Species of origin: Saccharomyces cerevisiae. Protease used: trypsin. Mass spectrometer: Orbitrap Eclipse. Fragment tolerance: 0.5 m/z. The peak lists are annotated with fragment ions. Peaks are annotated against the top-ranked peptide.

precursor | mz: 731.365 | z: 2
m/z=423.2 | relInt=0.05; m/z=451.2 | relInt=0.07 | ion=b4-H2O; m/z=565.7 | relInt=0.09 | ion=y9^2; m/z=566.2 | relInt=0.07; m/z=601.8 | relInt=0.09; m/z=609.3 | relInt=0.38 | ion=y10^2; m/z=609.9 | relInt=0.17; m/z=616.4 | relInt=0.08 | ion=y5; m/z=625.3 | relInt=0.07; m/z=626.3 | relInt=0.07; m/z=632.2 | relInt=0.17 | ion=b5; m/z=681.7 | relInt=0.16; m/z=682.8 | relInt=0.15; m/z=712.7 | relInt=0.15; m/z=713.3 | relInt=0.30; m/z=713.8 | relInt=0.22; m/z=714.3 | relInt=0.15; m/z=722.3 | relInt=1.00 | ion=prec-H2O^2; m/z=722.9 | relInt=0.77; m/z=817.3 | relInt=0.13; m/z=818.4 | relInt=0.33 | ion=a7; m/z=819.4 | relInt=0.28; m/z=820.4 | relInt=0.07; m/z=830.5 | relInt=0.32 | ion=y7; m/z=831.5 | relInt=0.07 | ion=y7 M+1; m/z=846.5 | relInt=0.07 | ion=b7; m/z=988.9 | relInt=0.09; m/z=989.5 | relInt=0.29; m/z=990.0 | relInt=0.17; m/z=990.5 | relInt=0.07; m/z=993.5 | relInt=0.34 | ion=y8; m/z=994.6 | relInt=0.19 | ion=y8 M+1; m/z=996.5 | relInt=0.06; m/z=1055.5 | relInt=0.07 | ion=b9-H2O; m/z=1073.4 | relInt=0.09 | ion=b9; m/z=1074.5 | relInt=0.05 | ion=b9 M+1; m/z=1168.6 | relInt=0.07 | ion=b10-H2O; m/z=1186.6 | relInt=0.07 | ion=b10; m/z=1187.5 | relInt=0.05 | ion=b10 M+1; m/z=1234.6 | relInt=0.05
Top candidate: EDSHYTLNLIEK (high)
Elemental formula: C64H100N16O23; Calculated mass: 1460.7147 Da; Explained intensity: 49%; Cleavages seen: 7 of 11; Source protein: Putative ATP-dependent RNA helicase YLR419W (YLR419W, Q06698); Taxon: Saccharomyces cerevisiae; Measured neutral mass: 1460.715 Da; Order taken from the database: E1-D2, T6-L7, N8-L9, E11-K12